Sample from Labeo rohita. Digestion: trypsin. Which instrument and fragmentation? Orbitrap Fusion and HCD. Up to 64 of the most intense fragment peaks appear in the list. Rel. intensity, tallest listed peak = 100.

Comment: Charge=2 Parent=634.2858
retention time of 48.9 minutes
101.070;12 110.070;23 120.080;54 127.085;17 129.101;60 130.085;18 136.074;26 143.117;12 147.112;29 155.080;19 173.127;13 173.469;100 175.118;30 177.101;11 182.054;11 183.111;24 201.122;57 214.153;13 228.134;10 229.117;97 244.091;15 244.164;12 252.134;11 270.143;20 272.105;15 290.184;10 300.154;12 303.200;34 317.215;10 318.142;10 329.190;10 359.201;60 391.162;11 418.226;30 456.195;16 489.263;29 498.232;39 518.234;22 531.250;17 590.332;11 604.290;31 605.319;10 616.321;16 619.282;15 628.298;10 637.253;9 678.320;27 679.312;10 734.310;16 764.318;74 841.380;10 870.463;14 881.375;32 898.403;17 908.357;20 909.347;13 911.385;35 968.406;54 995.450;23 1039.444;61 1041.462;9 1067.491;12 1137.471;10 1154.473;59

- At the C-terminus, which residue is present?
  Lysine [K].

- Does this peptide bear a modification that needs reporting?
  Reportable modification: yes; carbamidomethylation on C6 and deamidation on N9.

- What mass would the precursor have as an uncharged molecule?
  Multiplying (m/z − 1.00728) by 2 gives a neutral mass of 1266.557 Da.

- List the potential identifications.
  IDAGFC(+57.02)DAN(+0.98)GVK 99%

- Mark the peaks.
  147.112 -> y(1) | 303.200 -> y(3) | 418.226 -> y(4) | 489.263 -> y(5) | 604.290 -> y(6) | 764.318 -> y(7) | 911.385 -> y(8) | 456.195 -> y(8)++ | 968.406 -> y(9) | 1039.444 -> y(10) | 1154.473 -> y(11) | 229.117 -> b(2) | 300.154 -> b(3) | 129.101 -> y(1)-H2O | 130.085 -> y(1)-NH3 | 201.122 -> a(2) | 244.091 -> int. DAG | 120.080 -> F immonium

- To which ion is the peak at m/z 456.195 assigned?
  The peak at m/z 456.195 is y(8)++: the last 8 residues (FCDANGVK), charge 2+.

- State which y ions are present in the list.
  y1, y3, y4, y5, y6, y7, y8, y9, y10 and y11.